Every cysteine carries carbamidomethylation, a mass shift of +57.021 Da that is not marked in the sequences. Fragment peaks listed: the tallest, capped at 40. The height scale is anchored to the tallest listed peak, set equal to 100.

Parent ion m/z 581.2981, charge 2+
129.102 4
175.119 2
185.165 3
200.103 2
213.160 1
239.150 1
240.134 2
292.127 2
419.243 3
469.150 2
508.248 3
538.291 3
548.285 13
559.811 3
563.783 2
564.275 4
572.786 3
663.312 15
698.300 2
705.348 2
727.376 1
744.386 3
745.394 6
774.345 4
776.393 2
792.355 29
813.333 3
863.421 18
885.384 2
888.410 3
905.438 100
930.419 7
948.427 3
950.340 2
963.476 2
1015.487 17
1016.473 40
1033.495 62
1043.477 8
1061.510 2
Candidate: KQLQ[Deamidated]DEMLR (prob. 0.99)
Molecular formula: C48H84N14O17S | Calculated mass: 1160.5860 Da | Error: -3.7 ppm | Intensity explained: 77% | Protein match: Prelamin-A/C (LMNA, P02545) | Observed mass: 1160.582 Da | Order not shown by the fragments: M7-L8
Peak annotations: y1 at 175.119; b2-H2O at 239.150; b2-NH3 at 240.134; y3 at 419.243; y8-H2O++ at 508.248; y4 at 548.285; prec-NH3++ at 572.786; y5 at 663.312; y6-H2O at 774.345; y6 at 792.355; y7-NH3 at 888.410; y7 at 905.438; y8-H2O at 1015.487; y8-NH3 at 1016.473; y8 at 1033.495

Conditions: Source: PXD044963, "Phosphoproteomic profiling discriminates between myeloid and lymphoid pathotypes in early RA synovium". Organism: Homo sapiens. Frozen synovial tissue homogenised in 8 M urea with phosphatase inhibitors; 25 µg protein reduced, alkylated, trypsin digested; TiO2 phosphopeptide enrichment for phospho fraction; nanoLC (120 min gradient) on Q Exactive Plus, DDA top15, label-free. Experimental condition: material: synovial tissue biopsy; clinical group: rheumatoid arthritis, myeloid pathotype; treatment: none (treatment-naive); extract: total proteome. The digesting enzyme was trypsin.